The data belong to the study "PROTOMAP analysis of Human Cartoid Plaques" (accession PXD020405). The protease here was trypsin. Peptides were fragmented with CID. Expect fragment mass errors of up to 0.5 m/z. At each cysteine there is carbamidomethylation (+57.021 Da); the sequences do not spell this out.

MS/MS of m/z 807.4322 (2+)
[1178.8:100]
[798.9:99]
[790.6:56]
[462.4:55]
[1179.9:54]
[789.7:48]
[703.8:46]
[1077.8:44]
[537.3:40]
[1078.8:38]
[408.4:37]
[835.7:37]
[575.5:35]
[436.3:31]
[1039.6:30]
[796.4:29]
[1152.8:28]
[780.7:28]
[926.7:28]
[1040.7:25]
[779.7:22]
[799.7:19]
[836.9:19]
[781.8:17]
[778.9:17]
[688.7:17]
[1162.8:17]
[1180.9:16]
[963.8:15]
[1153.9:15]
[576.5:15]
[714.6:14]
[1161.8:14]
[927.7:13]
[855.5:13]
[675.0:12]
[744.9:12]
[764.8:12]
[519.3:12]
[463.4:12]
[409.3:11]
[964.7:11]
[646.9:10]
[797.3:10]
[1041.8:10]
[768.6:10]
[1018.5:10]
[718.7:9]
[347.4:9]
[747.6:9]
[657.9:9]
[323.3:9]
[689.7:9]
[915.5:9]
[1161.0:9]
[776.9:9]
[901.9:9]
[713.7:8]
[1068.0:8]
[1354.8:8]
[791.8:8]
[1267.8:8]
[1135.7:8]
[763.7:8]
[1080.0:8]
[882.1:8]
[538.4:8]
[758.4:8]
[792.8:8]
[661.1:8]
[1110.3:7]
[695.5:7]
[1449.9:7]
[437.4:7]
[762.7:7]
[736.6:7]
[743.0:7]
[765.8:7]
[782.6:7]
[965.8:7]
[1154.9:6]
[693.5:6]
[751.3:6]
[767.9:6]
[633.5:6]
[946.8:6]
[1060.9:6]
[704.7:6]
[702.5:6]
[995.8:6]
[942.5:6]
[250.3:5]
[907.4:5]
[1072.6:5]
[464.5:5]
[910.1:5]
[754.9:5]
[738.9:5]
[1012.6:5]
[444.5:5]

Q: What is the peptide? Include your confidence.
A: [Gln->pyro-Glu]-QPGGITNQFLLDSLK
Probability correct: 99%

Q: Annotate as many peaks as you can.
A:
347.4 → y3
462.4 → y4
575.5 → y5
688.7 → y6
835.7 → y7
963.8 → y8
1077.8 → y9
1178.8 → y10
675.0 → y12++
703.8 → y13++
323.3 → b4
436.3 → b5
537.3 → b6
779.7 → b8
926.7 → b9
1039.6 → b10
1152.8 → b11
1267.8 → b12
1354.8 → b13
444.5 → y4-H2O
946.8 → y8-NH3
1161.8 → y10-NH3
519.3 → b6-H2O
633.5 → b7-H2O
762.7 → b8-NH3
1135.7 → b11-NH3
1449.9 → b14-H2O
408.4 → a5
798.9 → precursor-H2O++
437.4 → b5 13C
463.4 → y4 13C
538.4 → b6 13C
576.5 → y5 13C
689.7 → y6 13C
836.9 → y7 13C
927.7 → b9 13C
964.7 → y8 13C
1153.9 → b11 13C
1179.9 → y10 13C

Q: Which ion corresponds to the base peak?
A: The m/z 1178.8 peak is y10, meaning the last 10 residues (TNQFLLDSLK), charge 1+.

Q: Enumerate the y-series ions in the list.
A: y3, y4, y5, y6, y7, y8, y9, y10, y12 and y13.

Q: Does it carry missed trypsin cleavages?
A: No site was missed.